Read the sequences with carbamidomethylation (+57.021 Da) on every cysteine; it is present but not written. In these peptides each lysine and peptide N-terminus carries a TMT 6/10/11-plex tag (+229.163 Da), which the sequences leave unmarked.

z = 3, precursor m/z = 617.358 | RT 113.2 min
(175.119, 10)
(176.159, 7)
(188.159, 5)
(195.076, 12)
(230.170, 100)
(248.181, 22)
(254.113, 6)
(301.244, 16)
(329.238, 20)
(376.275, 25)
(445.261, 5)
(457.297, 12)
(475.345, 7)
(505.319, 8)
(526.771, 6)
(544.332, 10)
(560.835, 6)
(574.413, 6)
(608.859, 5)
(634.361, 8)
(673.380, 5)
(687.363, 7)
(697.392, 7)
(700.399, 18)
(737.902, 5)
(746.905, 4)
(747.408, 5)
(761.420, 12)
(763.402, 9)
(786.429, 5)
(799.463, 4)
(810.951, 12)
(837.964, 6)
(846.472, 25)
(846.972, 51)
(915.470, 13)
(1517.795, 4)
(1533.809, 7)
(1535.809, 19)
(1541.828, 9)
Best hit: VQSWKEEEK (99%)
Species: Homo sapiens
Observed mass: 1849.052 Da
Assigned peaks:
- 230.170: cleaved tag
- 301.244: a1
- 329.238: b1
- 376.275: y1
- 457.297: b2
- 505.319: y2
- 544.332: b3
- 560.835: y5++
- 608.859: b6++
- 634.361: y3
- 673.380: b7++
- 697.392: y7++
- 737.902: b8++
- 761.420: y8++
- 763.402: y4

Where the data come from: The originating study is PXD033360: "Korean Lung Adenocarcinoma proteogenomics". The biological source of the sample is Homo sapiens. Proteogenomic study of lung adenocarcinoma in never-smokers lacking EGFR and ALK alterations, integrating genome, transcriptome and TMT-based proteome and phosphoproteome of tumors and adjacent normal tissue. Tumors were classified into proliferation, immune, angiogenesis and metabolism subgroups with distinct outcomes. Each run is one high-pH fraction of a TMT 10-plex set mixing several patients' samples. Conditions of this sample: material: lung tissue; clinical group: never-smoker lung adenocarcinoma without EGFR or ALK alteration; extract: tryptic peptides, high-pH reversed-phase fraction, global proteome; fraction: 23. Proteins were subjected to digestion with trypsin. Fragment spectra were generated by HCD and measured on Q Exactive.